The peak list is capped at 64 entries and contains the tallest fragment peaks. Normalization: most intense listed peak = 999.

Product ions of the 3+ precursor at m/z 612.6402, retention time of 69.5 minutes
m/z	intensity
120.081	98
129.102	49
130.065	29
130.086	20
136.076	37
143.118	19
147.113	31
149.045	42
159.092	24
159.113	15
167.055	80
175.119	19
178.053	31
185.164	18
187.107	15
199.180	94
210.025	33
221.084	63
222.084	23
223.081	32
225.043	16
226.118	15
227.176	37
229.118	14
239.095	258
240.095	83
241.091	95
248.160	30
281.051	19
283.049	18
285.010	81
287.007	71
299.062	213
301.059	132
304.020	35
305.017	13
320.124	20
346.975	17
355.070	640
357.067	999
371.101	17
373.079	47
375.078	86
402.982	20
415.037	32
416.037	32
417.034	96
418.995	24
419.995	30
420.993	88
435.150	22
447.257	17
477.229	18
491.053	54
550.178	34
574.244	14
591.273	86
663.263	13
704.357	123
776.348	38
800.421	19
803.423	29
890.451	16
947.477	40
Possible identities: {"IIDGFDDLGSVLNNDTK": "90%"}
Calculated monoisotopic mass: 1834.8949 Da | Share of listed intensity explained: 16% | Cleavages seen: 10 of 16 | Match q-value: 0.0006 | Source protein: NACHT, LRR and PYD domains-containing protein 5 (NLRP5, P59047) | Location: 360-376 | Species: Homo sapiens | Precursor neutral mass: 1834.899 Da | Specificity: one end was not made by the enzyme | Residues whose order the peaks leave open: D3-D7, N14-D15
Peak annotations: y(6) 704.357; imm F 120.081; a(2) 199.180; y(5) 591.273; y(1)-H2O 129.102; y(9) 947.477; b(7) 776.348; b(2) 227.176; y(1) 147.113; y(2) 248.160; y(7) 803.423; y(1)-NH3 130.086; y(4) 477.229; y(8) 890.451; y(5)-NH3 574.244

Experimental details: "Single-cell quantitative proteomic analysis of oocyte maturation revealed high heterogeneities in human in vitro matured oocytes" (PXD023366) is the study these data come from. The sample derives from Homo sapiens. Experimental condition: material: oocyte (single cell); time: metaphase II; treatment: in vivo maturation. Proteolytic enzyme: trypsin. For these measurements the instrument was Q Exactive HF and fragmentation was done by HCD.